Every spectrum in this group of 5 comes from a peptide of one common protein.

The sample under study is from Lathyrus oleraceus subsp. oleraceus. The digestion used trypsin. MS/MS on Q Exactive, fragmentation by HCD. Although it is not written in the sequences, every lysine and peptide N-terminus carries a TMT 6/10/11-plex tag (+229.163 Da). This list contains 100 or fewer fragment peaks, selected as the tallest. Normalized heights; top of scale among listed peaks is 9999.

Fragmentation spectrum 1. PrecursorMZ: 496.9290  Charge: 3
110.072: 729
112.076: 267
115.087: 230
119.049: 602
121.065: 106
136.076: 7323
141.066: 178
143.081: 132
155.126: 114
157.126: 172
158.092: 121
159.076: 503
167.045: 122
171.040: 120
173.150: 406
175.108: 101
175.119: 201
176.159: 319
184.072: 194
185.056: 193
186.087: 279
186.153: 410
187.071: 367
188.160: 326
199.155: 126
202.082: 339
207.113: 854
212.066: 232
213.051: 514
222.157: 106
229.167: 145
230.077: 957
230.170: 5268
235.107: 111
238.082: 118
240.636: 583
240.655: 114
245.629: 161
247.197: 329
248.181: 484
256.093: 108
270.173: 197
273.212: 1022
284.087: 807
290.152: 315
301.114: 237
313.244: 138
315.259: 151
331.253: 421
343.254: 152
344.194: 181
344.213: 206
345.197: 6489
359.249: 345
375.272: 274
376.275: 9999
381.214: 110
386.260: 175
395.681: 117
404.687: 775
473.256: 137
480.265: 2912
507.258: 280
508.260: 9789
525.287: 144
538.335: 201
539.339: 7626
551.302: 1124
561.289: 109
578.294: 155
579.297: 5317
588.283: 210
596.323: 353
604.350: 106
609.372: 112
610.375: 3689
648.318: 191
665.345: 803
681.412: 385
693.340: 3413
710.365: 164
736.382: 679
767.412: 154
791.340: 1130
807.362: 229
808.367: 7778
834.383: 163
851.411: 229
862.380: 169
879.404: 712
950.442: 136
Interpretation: DYANDAAYK, probability 99%
Assignments:
376.275  y1
508.260  b2
808.367  b5
539.339  y2
136.076  immonium Y
345.197  b1
579.297  b3
230.170  cleaved tag
610.375  y3
693.340  b4
480.265  a2
791.340  b5-NH3
551.302  a3
230.077  int(ND)
207.113  int(YA-CO)
665.345  a4
879.404  b6
159.076  int(DA-CO)
681.412  y4
187.071  int(DA)
359.249  y1-NH3
202.082  int(ND-CO)
186.087  int(AN)
301.114  int(AND)
115.087  int(AA-CO)
851.411  a6
270.173  y2++
862.380  b6-NH3
950.442  b7
143.081  int(AA)
158.092  int(AN-CO)
235.107  int(YA)
561.289  b3-H2O

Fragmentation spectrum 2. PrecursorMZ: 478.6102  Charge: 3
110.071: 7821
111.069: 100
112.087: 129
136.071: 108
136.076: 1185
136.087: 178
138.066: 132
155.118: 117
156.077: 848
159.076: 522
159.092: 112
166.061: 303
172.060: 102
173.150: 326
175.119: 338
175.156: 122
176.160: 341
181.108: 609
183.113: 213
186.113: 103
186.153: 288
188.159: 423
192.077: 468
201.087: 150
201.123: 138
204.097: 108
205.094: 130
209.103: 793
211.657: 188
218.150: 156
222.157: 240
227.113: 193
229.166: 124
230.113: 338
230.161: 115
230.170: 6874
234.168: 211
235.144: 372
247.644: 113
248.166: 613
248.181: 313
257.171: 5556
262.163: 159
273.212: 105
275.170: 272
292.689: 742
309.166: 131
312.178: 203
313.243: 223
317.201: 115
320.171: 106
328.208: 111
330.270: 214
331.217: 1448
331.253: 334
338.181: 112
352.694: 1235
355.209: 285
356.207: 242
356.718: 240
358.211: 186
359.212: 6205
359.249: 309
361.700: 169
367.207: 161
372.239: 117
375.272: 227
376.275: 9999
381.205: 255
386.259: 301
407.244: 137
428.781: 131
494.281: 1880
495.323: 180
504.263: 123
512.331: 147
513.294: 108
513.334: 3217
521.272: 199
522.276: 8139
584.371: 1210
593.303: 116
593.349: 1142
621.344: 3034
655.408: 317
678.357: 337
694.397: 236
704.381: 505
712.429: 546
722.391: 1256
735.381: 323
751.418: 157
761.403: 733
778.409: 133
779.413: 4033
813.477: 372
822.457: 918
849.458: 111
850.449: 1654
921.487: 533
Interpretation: EYVTGAAHK, probability 99%
Assignments:
376.275  y1
522.276  b2
110.071  immonium H
230.170  cleaved tag
359.212  b1
257.171  y2++
779.413  b5
513.334  y2
621.344  b3
494.281  a2
850.449  b6
331.217  a1
722.391  b4
584.371  y3
136.076  immonium Y
593.349  a3
822.457  a6
209.103  int(AH)
292.689  y3++
761.403  b5-H2O
181.108  int(AH-CO)
712.429  y5
921.487  b7
159.076  int(TG)
704.381  b4-H2O
813.477  y6
230.113  int(TGA)
655.408  y4
359.249  y1-NH3
356.718  y5++
694.397  a4
183.113  int(VT-H2O)
495.323  y2-H2O
751.418  a5
201.123  int(VT)
407.244  y6++
504.263  b2-H2O
328.208  y4++

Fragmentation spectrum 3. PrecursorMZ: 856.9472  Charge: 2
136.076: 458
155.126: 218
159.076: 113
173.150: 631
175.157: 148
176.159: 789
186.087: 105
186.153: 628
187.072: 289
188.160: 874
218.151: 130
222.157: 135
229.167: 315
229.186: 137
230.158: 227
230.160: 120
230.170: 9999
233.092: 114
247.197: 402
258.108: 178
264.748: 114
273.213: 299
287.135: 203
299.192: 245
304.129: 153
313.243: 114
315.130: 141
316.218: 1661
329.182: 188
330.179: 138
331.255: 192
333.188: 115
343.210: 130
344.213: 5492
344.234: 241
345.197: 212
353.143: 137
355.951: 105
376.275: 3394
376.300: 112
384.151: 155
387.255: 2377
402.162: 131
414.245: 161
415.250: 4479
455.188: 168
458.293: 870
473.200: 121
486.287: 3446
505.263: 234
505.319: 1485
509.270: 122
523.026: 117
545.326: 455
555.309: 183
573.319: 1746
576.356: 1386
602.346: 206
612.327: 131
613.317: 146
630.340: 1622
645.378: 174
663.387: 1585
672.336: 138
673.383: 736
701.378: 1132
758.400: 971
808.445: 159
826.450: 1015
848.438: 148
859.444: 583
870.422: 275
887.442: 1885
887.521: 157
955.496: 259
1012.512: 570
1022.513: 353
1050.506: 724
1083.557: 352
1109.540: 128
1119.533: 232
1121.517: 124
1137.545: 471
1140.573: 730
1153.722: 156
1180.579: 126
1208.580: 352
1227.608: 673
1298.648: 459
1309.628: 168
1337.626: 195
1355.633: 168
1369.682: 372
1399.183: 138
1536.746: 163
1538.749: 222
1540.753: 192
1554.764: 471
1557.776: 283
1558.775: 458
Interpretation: NAASGAGEYSAEK, probability 99%
Assignments:
230.170  cleaved tag
344.213  b1
415.250  b2
486.287  b3
376.275  y1
387.255  a2
887.442  b8
573.319  b4
316.218  a1
630.340  b5
663.387  y4
505.319  y2
576.356  y3
701.378  b6
826.450  y5
758.400  b7
458.293  a3
673.383  a6
1140.573  y9
1050.506  b9
1227.608  y10
859.444  a8
1012.512  y7
1137.545  b10
1298.648  y11
136.076  immonium Y
545.326  a4
1369.682  y12
1022.513  a9
1083.557  y8
1208.580  b11
187.072  int(GE)
870.422  b8-NH3
955.496  y6
1119.533  b10-H2O
602.346  a5
287.135  int(AASG)
1337.626  b12
555.309  b4-H2O
258.108  int(AGE)
645.378  y4-H2O
1309.628  a12
808.445  y5-H2O
848.438  prec-NH3++
613.317  b5-NH3
315.130  int(GAGE)
612.327  b5-H2O
1109.540  a10
1180.579  a11
159.076  int(AS)
186.087  int(GAG)

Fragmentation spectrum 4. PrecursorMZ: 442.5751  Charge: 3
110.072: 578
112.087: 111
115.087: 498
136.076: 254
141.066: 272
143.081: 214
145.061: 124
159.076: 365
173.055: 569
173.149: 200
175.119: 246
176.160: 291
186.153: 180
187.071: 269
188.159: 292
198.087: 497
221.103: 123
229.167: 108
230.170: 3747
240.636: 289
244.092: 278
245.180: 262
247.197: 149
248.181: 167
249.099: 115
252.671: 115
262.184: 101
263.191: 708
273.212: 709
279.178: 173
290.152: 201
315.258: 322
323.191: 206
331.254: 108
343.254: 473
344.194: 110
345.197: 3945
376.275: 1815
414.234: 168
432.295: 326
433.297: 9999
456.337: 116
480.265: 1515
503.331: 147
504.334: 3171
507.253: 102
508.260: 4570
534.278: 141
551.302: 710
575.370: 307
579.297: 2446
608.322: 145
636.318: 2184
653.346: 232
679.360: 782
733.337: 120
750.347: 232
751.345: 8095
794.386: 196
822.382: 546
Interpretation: DYAGDAAGK, probability 99%
Assignments:
433.297  y2
751.345  b5
508.260  b2
345.197  b1
230.170  cleaved tag
504.334  y3
579.297  b3
636.318  b4
376.275  y1
480.265  a2
551.302  a3
173.055  int(GD)
822.382  b6
115.087  int(AA-CO)
159.076  int(DA-CO)
575.370  y4
244.092  int(AGD)
187.071  int(DA)
136.076  immonium Y
143.081  int(AA)
794.386  a6
608.322  a4
145.061  int(GD-CO)
733.337  b5-H2O
252.671  y3++

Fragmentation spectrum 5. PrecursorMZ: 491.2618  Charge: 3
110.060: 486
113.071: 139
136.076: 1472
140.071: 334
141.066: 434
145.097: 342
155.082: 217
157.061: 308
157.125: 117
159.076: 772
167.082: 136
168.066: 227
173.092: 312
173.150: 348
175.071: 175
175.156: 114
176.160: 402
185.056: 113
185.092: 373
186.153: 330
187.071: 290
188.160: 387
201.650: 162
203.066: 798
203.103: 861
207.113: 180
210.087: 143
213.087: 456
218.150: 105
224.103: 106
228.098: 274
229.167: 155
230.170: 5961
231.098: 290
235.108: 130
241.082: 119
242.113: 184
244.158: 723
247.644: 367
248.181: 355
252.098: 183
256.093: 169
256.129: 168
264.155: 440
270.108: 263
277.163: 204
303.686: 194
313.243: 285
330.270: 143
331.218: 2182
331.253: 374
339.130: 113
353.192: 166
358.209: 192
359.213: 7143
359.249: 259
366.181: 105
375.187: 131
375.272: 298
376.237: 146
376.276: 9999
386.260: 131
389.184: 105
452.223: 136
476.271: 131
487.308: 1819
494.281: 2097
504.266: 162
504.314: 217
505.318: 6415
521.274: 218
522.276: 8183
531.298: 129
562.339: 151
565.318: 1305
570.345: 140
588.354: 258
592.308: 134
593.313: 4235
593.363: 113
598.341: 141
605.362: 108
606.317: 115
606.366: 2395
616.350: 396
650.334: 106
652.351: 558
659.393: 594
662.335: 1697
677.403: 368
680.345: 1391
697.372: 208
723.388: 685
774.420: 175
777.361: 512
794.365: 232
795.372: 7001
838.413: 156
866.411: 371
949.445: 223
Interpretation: EYASDATEK, probability 99%
Assignments:
376.276  y1
522.276  b2
359.213  b1
795.372  b5
505.318  y2
230.170  cleaved tag
593.313  b3
606.366  y3
331.218  a1
494.281  a2
487.308  y2-H2O
662.335  b4-H2O
136.076  immonium Y
680.345  b4
565.318  a3
203.103  int(TE-CO)
203.066  int(SD)
159.076  int(AS)
244.158  y2-H2O++
659.393  y4-H2O
652.351  a4
777.361  b5-H2O
213.087  int(TE-H2O)
141.066  int(AS-H2O)
866.411  b6
677.403  y4
145.097  int(AT-CO)
173.092  int(AT)
231.098  int(TE)
187.071  int(DA)
359.249  y1-NH3
588.354  y3-H2O
949.445  b7-H2O
155.082  int(AT-H2O)
303.686  y3++
207.113  int(YA-CO)
774.420  y5-H2O
175.071  int(SD-CO)
504.266  b2-H2O
838.413  a6
235.108  int(YA)
185.056  int(SD-H2O)

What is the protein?
Uncharacterized protein (KIW84_040763, A0A9D5AKI1, Pisum sativum).

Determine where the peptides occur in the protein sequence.
EYVTGAAHK (204-212), DYAGDAAGK (233-241), EYASDATEK (244-252), DYANDAAYK (372-380), NAASGAGEYSAEK (428-440).

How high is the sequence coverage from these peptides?
Residues covered: 49; residues in the protein: 460; coverage: 11%.